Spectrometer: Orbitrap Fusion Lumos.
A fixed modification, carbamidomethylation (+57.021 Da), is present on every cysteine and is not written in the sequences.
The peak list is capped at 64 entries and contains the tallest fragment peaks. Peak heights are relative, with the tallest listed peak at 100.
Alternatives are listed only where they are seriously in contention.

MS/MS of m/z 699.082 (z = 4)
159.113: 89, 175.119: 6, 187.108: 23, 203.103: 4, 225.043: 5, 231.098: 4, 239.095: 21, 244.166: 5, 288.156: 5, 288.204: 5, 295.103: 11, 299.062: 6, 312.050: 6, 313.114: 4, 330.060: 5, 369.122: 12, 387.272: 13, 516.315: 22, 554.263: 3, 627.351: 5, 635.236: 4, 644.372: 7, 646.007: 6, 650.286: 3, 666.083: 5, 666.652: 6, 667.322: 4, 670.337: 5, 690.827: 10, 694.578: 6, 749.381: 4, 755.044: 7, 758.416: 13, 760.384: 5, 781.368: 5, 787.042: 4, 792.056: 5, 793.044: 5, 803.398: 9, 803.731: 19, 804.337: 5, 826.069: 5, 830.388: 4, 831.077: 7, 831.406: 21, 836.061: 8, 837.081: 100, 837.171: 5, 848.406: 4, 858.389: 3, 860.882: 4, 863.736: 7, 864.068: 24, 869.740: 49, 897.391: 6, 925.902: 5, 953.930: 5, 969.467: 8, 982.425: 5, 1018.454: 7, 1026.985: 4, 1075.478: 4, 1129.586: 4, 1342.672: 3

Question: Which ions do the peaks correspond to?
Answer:
y1 +R 175.119
y2 +L 288.204
y3 +V 387.272
y4 +E 516.315
y5 +Q 644.372
y6 +N 758.416
y12(2+) 749.381
y19(3+) 793.044
y21(3+) +TE 869.740
b2 +SV 187.108
b3 +T 288.156
b15(2+) 897.391
b16(2+) +L 953.930
b17(2+) +E 1018.454
b18(2+) +N 1075.478
y5-NH3 627.351
b15-H3PO4(2+) 848.406
b17-H3PO4(2+) 969.467
a2 159.113
prec-H2O(4+) 694.578
int. TE-CO 203.103
int. TE 231.098

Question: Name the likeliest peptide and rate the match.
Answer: SVTEEVDRVNS(ph)RPDELENQEVLR
Confidence: 0.85
Lower-ranked matches: SVT(ph)EEVDRVNSRPDELENQEVLR (0.10)
Too few site-determining ions to place the modification firmly.

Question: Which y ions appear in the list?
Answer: y1, y2, y3, y4, y5, y6, y12, y19 and y21.

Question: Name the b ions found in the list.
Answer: b2, b3, b15, b16, b17 and b18.

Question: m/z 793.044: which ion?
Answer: mz=793.044; ion=y19(3+); description=the last 19 residues (EVDRVNSRPDELENQEVLR), charge 3+